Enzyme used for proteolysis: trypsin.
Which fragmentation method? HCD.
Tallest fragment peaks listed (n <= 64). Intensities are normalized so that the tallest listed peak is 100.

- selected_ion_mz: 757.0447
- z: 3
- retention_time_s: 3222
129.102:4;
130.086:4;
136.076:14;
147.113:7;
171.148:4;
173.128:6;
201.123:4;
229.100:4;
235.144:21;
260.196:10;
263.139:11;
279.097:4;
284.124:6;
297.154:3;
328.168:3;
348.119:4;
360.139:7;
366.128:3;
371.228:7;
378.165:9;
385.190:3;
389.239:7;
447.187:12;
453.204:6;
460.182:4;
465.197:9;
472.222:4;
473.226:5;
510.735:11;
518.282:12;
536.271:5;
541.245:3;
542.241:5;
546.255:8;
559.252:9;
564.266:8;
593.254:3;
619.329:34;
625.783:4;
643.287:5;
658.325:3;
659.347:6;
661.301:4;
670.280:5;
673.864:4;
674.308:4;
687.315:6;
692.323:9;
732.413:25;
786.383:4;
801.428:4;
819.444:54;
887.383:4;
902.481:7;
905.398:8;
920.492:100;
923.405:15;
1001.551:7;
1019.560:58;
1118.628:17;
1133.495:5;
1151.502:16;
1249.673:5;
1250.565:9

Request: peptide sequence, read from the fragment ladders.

A neutral mass of 2268.112 Da follows from the precursor at m/z 757.0447 with charge 3+.

Here is the y series, read from the C-terminus and starting from water plus a proton (19.018):
y1 147.113: +128.095 = K
y2 260.196: +113.083 = L/I
y3 389.239: +129.043 = E
y4 518.282: +129.043 = E
y5 619.329: +101.047 = T
y6 732.413: +113.084 = L/I
y7 819.444: +87.031 = S
y8 920.492: +101.048 = T
y9 1019.560: +99.068 = V
y10 1118.628: +99.068 = V
y11 1249.673: +131.045 = M
Last y -> MH+ (whole peptide): 1019.45 = unidentified residues

b ions, from the N-terminus, starting at a proton (1.007):
b2 263.139: +262.132 = a gap consistent with V + Y
b3 378.165: +115.026 = D
b4 465.197: +87.032 = S
b5 564.266: +99.069 = V
b6 692.323: +128.057 = Q
b ion 923.405: +231.082 = a gap consistent with A + C(+57.02)
b ion 1151.502: +228.097 = a gap consistent with D + L/I, or E + V, or M + P, or N + N
b ion 1250.565: +99.063 = V

From b 923.405, y 1249.673 and the neutral mass: 97.05 = P

Result: [262.132 Da]DSVQ[231.082 Da]PMVVTSLTEELK, incomplete where a mass is shown. Each L may be isoleucine.

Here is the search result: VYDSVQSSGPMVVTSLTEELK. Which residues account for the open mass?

VY weighs 262.132, for the gap of 262.132.
SSG weighs 231.086, for the gap of 231.082.
Calculated mass 2268.120 Da; observed 2268.112 Da.

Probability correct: 99%
Peak identities: 129.102 y1-H2O; 130.086 y1-NH3; 136.076 imm(Y); 147.113 y1; 173.128 int VT-CO; 201.123 int VT; 229.100 int PM; 235.144 a2; 260.196 y2; 263.139 b2; 279.097 int YD; 328.168 int PMV; 348.119 int YDS-H2O; 360.139 int TEE; 366.128 int YDS; 371.228 y3-H2O; 378.165 b3; 385.190 int GPMV; 389.239 y3; 447.187 b4-H2O; 465.197 b4; 473.226 int LTEE; 518.282 y4; 536.271 a5; 546.255 b5-H2O; 564.266 b5; 619.329 y5; 673.864 y12++; 674.308 b6-H2O; 692.323 b6; 732.413 y6; 801.428 y7-H2O; 819.444 y7; 902.481 y8-H2O; 905.398 b9-H2O; 920.492 y8; 923.405 b9; 1001.551 y9-H2O; 1019.560 y9; 1118.628 y10; 1133.495 b11-H2O; 1151.502 b11; 1249.673 y11; 1250.565 b12